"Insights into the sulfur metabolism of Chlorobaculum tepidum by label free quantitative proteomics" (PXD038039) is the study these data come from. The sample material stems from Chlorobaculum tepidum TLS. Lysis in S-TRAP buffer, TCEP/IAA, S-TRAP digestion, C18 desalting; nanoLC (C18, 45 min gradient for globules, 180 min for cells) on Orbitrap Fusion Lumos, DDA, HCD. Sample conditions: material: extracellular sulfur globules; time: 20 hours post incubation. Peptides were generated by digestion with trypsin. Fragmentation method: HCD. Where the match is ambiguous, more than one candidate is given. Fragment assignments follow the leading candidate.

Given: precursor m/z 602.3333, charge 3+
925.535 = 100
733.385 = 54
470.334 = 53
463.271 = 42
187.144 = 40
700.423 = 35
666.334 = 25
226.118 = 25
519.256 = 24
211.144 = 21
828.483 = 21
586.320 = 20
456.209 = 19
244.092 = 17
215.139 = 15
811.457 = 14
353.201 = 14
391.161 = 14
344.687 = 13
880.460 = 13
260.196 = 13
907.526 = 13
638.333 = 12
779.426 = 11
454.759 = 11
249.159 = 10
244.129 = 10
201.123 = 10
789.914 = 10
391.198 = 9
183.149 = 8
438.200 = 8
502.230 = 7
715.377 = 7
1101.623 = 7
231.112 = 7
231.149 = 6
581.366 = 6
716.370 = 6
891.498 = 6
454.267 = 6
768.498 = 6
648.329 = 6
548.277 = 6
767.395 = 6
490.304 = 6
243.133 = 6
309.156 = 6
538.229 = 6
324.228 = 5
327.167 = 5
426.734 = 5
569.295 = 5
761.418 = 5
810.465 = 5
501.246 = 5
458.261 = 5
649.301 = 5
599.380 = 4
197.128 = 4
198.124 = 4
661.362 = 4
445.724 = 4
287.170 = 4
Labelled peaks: 183.149 [int. PL-CO] | 187.144 [y3++] | 197.128 [b2-H2O] | 198.124 [int. PQ-CO] | 211.144 [int. PL] | 215.139 [b2] | 226.118 [int. PQ] | 244.092 [int. DQ] | 244.129 [int. KD] | 260.196 [y2] | 309.156 [int. PQT-H2O] | 324.228 [int. PLI] | 327.167 [int. PQT] | 391.161 [int. DQF] | 454.267 [y8-H2O++] | 454.759 [y8-NH3++] | 456.209 [int. PQTE] | 458.261 [b4] | 463.271 [y8++] | 470.334 [y4] | 519.256 [int. KDQF] | 538.229 [int. DQFF] | 569.295 [b5-NH3] | 581.366 [y5-H2O] | 586.320 [b5] | 599.380 [y5] | 700.423 [y6] | 715.377 [b6-H2O] | 733.385 [b6] | 810.465 [y7-H2O] | 811.457 [y7-NH3] | 828.483 [y7] | 880.460 [b7] | 907.526 [y8-H2O] | 925.535 [y8]
Top candidate: TIKDQFFPQTEPLIK
Probability correct: 0.99
Modified residues: none
Elemental formula: C85H133N19O24
Cleavages seen: 11 of 14
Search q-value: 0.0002
Protein match: Hydrogenase/sulfur reductase, beta subunit (hydB-2, Q8KD08)
Observed mass: 1803.978 Da
Order taken from the database: T1-I2, K3-D4, I14-K15